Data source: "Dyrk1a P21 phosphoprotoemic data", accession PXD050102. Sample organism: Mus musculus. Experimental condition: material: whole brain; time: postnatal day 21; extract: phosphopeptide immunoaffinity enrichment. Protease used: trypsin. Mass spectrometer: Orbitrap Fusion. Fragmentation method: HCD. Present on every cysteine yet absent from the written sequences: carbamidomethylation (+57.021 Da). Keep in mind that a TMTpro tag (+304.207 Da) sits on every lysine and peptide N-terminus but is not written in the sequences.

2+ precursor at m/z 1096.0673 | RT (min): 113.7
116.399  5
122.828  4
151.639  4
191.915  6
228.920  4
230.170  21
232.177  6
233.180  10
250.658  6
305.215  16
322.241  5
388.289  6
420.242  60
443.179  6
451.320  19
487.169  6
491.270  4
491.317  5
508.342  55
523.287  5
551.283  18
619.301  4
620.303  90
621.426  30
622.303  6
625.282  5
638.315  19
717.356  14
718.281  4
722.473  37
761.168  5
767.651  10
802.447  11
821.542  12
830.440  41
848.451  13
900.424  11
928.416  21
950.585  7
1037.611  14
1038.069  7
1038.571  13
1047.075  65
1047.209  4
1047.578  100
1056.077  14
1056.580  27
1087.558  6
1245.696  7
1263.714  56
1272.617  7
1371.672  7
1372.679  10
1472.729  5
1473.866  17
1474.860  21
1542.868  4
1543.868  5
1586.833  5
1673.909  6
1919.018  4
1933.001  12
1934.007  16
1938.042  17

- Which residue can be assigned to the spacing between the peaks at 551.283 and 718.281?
  The spacing comes out at 166.998. That corresponds to serine (S) with phosphorylation, residue mass 166.998.

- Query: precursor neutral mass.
  2190.120 Da, from (m/z − 1.00728) × 2.

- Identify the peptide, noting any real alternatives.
  - DMS[+79.9663]PLPESEVTLGK - very high

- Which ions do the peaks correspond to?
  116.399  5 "?"
122.828  4 "?"
151.639  4 "?"
191.915  6 "?"
228.920  4 "?"
230.170  21 "?"
232.177  6 "?"
233.180  10 "?"
250.658  6 "?"
305.215  16 "tag ion"
322.241  5 "?"
388.289  6 "?"
420.242  60 "b_1"
443.179  6 "internal PESE"
451.320  19 "y_1"
487.169  6 "?"
491.270  4 "?"
491.317  5 "y_2-NH3"
508.342  55 "y_2"
523.287  5 "a_2"
551.283  18 "b_2"
619.301  4 "?"
620.303  90 "b_3-H3PO4"
621.426  30 "y_3"
622.303  6 "?"
625.282  5 "?"
638.315  19 "?"
717.356  14 "b_4-H3PO4"
718.281  4 "b_3"
722.473  37 "y_4"
761.168  5 "?"
767.651  10 "?"
802.447  11 "?"
821.542  12 "y_5"
830.440  41 "b_5-H3PO4"
848.451  13 "?"
900.424  11 "a_5"
928.416  21 "b_5"
950.585  7 "y_6"
1037.611  14 "y_7"
1038.069  7 "?"
1038.571  13 "?"
1047.075  65 "p-H3PO4 2+"
1047.209  4 "?"
1047.578  100 "p-H3PO4 2+ isotope"
1056.077  14 "?"
1056.580  27 "?"
1087.558  6 "p-NH3 2+"
1245.696  7 "y_9-H2O"
1263.714  56 "y_9"
1272.617  7 "b_9-H3PO4"
1371.672  7 "b_10-H3PO4"
1372.679  10 "b_10-H3PO4 isotope"
1472.729  5 "b_11-H3PO4"
1473.866  17 "?"
1474.860  21 "?"
1542.868  4 "y_12-H3PO4"
1543.868  5 "y_12-H3PO4 isotope"
1586.833  5 "?"
1673.909  6 "y_13-H3PO4"
1919.018  4 "?"
1933.001  12 "?"
1934.007  16 "?"
1938.042  17 "?"

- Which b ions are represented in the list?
  b1, b2, b3 and b5.

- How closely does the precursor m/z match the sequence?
  The error is +2.7 ppm, given a calculated m/z of 1096.0643.